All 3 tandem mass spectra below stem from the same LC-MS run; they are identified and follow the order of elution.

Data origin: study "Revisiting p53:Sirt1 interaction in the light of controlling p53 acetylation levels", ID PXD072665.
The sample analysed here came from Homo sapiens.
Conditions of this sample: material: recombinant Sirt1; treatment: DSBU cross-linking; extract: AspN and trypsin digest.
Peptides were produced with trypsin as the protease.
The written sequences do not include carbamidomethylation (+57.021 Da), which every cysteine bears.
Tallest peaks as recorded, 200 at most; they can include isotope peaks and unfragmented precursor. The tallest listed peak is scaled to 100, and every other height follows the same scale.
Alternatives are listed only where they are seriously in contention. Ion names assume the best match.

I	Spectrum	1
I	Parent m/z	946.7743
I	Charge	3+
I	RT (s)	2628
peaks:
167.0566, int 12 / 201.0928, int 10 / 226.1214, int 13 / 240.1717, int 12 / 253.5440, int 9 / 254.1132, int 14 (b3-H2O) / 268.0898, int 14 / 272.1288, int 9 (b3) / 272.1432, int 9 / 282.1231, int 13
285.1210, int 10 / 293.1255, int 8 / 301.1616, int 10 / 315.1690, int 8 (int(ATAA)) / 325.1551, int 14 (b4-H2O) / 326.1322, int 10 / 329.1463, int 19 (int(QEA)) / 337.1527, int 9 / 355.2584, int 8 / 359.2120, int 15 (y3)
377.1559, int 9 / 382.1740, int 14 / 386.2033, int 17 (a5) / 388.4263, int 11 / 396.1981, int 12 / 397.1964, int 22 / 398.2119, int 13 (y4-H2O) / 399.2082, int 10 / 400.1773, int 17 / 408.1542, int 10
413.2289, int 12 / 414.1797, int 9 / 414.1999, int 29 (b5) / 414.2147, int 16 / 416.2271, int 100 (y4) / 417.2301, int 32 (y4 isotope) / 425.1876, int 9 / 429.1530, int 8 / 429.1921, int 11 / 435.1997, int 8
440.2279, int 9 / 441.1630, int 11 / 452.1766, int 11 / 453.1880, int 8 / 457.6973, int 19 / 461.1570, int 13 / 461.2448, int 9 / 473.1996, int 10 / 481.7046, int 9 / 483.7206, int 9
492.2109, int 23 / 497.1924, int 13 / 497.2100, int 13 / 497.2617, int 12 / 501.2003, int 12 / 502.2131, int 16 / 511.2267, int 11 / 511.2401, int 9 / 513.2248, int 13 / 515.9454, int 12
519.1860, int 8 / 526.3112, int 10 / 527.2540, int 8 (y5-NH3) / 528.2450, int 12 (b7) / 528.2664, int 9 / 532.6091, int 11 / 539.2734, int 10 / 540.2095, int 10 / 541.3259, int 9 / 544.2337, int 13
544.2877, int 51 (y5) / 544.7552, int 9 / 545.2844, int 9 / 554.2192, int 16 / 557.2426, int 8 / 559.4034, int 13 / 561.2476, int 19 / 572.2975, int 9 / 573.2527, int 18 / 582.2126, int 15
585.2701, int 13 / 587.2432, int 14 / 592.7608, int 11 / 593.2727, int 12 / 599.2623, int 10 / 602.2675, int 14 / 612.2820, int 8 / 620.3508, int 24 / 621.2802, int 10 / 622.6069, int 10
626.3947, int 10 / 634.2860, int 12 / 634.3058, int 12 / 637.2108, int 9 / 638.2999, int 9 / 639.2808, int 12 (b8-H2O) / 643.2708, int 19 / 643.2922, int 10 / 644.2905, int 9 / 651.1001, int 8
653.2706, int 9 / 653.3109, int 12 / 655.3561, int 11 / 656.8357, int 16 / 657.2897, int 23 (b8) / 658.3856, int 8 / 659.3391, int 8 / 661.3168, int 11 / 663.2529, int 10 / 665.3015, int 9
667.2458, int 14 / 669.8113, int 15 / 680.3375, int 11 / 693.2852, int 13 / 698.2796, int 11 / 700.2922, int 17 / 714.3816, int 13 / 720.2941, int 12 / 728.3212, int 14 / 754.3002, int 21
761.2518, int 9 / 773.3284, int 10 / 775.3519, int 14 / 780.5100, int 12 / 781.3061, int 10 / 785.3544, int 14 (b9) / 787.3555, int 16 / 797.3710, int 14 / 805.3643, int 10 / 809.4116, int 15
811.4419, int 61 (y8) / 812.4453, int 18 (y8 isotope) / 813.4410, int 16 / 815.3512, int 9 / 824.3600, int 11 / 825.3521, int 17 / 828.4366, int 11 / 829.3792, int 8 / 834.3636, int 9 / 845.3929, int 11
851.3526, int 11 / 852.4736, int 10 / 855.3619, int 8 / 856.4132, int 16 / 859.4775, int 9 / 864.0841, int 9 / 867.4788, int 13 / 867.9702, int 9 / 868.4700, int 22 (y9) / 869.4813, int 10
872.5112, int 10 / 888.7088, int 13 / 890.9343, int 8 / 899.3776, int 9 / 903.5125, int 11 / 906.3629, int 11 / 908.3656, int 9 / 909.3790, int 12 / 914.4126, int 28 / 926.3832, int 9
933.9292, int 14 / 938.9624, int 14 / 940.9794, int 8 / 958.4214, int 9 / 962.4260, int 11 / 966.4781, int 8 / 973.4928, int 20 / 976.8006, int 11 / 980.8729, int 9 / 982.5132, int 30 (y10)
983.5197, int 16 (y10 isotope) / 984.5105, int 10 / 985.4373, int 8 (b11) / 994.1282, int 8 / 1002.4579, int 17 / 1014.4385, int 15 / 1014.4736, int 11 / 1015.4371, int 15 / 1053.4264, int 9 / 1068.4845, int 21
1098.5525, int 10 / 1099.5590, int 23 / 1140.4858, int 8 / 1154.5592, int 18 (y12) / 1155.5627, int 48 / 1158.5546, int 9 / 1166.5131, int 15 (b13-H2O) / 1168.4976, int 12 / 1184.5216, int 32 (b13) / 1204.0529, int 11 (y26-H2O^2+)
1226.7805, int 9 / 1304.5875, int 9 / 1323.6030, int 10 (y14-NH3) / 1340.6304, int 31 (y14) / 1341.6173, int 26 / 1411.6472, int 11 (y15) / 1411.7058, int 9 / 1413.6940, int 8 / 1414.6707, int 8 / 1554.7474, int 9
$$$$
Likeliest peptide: EAAAAGGEQEAQATAAAGEGDNGPGLQGPSR
Certainty: 90%
Calculated mass: 2837.2812 Da | Mass error: +7.0 ppm | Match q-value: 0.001

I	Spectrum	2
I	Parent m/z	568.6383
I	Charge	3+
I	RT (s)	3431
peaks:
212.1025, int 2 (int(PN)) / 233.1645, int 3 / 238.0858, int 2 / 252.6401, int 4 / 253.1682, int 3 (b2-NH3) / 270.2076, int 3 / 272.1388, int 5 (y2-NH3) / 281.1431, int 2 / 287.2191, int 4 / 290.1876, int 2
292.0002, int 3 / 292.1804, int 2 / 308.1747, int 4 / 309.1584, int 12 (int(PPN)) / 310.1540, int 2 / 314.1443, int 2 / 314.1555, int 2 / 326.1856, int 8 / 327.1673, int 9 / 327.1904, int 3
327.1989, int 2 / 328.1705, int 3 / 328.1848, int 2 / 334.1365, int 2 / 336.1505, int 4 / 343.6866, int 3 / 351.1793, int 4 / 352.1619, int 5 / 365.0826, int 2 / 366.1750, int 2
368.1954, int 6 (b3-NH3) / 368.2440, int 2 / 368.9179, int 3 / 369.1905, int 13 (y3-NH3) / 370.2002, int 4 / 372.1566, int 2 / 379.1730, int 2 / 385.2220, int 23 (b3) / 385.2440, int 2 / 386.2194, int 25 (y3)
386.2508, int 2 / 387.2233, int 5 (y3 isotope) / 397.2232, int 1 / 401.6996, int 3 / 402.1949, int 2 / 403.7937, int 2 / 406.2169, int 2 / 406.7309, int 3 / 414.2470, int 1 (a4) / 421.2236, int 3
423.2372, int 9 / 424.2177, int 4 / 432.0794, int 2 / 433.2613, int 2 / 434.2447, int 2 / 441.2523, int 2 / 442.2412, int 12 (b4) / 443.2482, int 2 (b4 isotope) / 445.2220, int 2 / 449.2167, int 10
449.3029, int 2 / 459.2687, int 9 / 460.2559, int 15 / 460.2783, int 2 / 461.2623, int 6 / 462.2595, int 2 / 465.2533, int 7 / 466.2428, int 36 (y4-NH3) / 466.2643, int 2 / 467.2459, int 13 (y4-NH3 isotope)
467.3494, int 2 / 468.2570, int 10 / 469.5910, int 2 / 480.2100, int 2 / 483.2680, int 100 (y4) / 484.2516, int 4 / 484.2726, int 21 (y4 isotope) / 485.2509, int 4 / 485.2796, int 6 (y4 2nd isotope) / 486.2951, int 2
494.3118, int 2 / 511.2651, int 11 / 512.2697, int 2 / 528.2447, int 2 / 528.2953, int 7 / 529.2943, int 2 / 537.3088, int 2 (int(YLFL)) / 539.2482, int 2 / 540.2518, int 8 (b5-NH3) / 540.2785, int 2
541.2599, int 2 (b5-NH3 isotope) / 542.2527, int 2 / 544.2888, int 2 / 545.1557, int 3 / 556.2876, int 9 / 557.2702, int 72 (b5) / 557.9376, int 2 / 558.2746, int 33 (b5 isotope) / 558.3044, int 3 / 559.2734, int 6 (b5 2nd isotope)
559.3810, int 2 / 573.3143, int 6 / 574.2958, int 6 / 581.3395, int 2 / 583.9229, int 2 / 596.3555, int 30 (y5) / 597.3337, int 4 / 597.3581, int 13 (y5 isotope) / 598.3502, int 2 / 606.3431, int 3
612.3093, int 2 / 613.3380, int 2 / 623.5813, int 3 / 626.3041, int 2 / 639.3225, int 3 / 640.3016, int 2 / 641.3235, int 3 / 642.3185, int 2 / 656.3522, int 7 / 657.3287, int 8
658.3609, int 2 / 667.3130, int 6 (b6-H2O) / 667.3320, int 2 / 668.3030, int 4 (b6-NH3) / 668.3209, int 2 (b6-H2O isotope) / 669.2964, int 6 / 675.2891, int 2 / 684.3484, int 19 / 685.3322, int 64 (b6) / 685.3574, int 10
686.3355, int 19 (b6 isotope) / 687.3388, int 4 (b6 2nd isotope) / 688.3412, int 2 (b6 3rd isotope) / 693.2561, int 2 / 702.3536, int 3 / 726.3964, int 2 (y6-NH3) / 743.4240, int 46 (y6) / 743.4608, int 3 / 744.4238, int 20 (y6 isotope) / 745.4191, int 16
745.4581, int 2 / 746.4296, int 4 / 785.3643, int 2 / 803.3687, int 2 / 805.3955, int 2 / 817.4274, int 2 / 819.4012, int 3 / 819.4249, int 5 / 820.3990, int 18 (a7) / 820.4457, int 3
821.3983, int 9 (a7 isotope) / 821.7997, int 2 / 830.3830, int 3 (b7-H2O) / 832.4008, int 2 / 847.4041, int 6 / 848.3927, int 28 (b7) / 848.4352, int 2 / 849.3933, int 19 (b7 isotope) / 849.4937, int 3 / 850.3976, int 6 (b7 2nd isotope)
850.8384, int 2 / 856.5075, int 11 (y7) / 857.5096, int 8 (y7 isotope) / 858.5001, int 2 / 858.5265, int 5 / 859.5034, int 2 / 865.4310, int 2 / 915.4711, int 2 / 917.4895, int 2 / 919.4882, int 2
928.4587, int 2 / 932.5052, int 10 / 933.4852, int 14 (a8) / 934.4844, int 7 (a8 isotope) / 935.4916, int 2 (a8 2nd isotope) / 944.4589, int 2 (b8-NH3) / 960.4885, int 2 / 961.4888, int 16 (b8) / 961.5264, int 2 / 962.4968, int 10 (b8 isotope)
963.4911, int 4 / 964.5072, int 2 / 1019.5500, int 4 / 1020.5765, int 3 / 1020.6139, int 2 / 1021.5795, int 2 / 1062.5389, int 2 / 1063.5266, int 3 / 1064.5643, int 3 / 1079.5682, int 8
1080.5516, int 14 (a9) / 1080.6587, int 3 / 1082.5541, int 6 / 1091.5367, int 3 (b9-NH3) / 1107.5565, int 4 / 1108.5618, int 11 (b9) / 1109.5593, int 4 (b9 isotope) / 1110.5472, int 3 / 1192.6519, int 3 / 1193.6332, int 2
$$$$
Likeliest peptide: RLDGN[Deamidated]QYLFLPPNR
Certainty: 85%
Alternatives: RLDGNQ[Deamidated]YLFLPPNR - 15%
The peaks do not settle the modification site.
Calculated mass: 1702.8791 Da | Mass error: +8.2 ppm | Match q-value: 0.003

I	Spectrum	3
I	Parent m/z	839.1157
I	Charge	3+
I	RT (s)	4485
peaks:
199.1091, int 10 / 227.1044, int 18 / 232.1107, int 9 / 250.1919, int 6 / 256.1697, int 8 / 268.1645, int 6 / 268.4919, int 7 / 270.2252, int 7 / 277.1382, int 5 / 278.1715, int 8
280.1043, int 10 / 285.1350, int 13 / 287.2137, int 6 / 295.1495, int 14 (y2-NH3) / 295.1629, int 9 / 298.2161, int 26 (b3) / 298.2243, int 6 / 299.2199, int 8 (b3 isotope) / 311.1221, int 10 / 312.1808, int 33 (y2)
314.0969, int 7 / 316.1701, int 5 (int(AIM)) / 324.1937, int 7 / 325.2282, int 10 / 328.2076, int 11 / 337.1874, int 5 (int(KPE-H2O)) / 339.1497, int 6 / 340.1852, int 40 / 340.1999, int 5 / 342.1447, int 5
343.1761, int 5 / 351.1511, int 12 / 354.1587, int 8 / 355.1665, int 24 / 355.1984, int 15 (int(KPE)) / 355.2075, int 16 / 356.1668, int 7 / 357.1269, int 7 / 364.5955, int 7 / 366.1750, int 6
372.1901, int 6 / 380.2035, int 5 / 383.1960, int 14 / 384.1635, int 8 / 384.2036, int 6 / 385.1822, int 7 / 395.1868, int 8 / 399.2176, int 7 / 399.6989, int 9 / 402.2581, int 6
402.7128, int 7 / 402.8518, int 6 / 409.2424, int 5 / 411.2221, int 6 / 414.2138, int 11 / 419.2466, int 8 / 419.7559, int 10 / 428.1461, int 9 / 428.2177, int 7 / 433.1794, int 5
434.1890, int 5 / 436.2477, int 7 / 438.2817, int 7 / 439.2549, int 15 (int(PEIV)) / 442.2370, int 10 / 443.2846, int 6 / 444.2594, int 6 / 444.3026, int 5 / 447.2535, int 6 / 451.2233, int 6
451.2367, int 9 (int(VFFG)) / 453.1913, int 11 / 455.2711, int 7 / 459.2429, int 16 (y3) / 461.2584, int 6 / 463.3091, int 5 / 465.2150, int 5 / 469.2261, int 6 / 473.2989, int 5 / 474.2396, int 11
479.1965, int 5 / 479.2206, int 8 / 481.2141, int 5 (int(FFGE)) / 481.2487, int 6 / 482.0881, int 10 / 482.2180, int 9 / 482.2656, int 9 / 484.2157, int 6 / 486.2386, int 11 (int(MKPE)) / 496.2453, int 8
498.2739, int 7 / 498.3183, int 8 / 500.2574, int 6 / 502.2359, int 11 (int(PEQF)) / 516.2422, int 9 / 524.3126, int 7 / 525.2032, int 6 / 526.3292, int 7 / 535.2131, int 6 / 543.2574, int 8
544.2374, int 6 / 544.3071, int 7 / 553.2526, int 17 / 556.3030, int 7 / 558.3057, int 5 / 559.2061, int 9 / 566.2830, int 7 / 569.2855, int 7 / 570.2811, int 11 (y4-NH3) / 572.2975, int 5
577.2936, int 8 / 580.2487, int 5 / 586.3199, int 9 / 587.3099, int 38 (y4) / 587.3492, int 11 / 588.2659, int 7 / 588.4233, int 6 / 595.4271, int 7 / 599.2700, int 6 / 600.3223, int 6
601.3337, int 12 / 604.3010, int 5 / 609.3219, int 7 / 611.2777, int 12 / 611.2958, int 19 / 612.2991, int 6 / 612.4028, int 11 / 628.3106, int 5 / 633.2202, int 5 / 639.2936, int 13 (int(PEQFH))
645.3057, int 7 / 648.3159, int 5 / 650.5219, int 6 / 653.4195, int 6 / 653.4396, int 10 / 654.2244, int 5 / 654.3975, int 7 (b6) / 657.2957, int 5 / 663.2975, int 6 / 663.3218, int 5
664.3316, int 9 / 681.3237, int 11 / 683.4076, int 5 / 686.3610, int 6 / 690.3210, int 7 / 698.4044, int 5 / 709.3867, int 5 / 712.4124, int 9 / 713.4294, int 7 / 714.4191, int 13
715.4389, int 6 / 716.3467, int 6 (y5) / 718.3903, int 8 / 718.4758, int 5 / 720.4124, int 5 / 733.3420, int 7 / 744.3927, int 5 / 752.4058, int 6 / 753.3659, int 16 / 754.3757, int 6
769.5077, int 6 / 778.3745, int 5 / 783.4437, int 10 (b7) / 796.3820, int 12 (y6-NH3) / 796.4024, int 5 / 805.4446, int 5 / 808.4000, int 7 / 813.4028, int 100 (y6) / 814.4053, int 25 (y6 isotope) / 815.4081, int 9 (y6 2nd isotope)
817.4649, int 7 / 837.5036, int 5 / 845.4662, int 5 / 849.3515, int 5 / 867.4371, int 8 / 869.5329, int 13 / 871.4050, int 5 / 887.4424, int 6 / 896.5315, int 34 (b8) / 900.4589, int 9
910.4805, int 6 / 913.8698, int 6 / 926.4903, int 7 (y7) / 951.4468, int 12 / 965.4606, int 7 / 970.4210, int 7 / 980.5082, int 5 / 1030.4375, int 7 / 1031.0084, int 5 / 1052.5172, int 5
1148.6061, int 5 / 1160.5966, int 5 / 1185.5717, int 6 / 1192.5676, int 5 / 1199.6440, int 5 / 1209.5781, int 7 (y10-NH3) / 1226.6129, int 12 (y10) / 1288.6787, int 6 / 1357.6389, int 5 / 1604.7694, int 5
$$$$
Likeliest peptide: LAIMKPEIVFFGENLPEQFHR
Certainty: 99%
Calculated mass: 2514.3093 Da | Mass error: +6.3 ppm | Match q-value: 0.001